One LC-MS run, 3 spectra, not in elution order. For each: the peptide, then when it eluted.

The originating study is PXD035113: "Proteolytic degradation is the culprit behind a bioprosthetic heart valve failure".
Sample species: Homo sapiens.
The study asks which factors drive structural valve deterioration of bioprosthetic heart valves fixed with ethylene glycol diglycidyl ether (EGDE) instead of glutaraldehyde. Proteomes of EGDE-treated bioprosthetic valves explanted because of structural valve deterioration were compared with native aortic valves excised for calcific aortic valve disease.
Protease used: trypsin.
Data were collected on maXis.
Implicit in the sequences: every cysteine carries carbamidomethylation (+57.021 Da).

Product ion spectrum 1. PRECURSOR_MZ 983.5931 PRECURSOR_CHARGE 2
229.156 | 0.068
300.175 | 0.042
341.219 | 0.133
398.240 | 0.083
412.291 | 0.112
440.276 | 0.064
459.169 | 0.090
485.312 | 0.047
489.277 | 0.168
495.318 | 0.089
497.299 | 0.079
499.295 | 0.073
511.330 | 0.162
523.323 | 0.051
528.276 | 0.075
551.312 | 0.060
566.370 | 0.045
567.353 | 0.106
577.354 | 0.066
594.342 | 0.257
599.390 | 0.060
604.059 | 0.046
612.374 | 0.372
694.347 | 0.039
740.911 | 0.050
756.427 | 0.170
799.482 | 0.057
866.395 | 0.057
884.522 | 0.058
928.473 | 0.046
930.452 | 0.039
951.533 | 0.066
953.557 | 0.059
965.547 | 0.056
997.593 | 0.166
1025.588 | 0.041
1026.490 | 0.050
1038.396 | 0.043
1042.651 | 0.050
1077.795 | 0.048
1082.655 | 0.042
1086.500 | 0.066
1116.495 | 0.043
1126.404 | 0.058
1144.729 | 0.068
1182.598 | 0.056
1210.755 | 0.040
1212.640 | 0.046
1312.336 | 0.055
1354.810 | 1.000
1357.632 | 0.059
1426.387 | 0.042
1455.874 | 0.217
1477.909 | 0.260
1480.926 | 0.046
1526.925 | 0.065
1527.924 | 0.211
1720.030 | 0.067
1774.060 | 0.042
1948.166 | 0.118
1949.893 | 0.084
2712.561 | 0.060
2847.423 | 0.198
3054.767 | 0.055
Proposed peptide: LNLVATPLFLKPGIPYPI [0.99]
Peak assignments:
229.156 y2
341.219 b3
398.240 internal NLVA
489.277 y4
511.330 b5
599.390 internal PLFLK
612.374 b6
756.427 y7
884.522 y8
997.593 y9
1082.655 b10
1210.755 b11
1354.810 y12
1455.874 y13
1477.909 b14
1526.925 y14
1720.030 b16-H2O
Eluted at 46.4 min

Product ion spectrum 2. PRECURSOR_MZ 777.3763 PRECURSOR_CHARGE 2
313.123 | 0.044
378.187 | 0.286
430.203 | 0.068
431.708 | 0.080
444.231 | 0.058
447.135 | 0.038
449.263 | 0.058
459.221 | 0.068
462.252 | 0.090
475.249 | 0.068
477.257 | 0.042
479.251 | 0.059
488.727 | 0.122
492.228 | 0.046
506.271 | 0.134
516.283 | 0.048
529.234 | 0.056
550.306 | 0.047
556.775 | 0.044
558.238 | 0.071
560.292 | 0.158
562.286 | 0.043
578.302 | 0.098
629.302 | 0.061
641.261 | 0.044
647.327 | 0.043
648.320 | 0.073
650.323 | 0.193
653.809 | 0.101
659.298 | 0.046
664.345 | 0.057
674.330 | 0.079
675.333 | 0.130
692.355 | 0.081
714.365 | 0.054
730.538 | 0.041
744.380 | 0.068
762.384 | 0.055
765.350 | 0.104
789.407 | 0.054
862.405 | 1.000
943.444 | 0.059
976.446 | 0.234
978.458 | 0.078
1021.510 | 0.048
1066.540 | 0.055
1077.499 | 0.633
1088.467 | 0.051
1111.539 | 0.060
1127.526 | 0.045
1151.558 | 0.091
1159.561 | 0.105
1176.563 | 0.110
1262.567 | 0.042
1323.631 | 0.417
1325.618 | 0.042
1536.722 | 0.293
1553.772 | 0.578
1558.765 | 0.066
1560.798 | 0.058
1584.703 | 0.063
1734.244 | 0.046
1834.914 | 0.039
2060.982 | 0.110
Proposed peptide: MVFVTNPDGSPAYR [0.99]
Peak assignments:
378.187 b3
431.708 y8²⁺
477.257 b4
488.727 y9²⁺
506.271 y4
550.306 a5
560.292 b5-H2O
578.302 b5
650.323 y6
653.809 y12-NH3²⁺
664.345 a6
674.330 b6-H2O
692.355 b6
765.350 y7
789.407 b7
862.405 y8
943.444 b9-H2O
976.446 y9
1077.499 y10
1127.526 b11-H2O
1176.563 y11
1323.631 y12
Eluted at 23.4 min

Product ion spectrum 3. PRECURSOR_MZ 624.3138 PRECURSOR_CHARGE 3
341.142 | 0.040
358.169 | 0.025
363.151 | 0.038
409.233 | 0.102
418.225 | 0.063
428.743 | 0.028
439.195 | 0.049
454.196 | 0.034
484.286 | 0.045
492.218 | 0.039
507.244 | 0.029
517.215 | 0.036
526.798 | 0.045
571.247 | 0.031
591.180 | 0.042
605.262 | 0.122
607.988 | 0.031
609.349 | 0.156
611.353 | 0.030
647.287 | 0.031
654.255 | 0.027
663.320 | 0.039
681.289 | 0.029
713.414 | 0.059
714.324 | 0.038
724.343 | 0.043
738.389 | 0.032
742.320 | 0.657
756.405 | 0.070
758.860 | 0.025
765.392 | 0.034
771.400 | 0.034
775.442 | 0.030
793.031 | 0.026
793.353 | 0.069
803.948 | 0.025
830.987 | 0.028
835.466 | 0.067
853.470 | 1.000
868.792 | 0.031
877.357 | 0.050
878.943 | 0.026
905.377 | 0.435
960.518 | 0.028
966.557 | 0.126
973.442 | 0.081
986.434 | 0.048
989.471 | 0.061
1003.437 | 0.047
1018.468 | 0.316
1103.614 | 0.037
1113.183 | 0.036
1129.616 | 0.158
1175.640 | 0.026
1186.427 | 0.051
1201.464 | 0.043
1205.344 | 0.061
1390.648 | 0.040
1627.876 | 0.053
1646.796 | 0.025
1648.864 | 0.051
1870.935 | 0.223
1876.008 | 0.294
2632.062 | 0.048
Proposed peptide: PQDTYHYLPFSLPHR [0.99]
Peak assignments:
341.142 b3
363.151 b6-NH3²⁺
409.233 y3
605.262 b5
609.349 y5
714.324 a6
742.320 b6
835.466 y7-H2O
853.470 y7
905.377 b7
966.557 y8
1018.468 b8
1129.616 y9
1870.935 precursor
Eluted at 28.7 min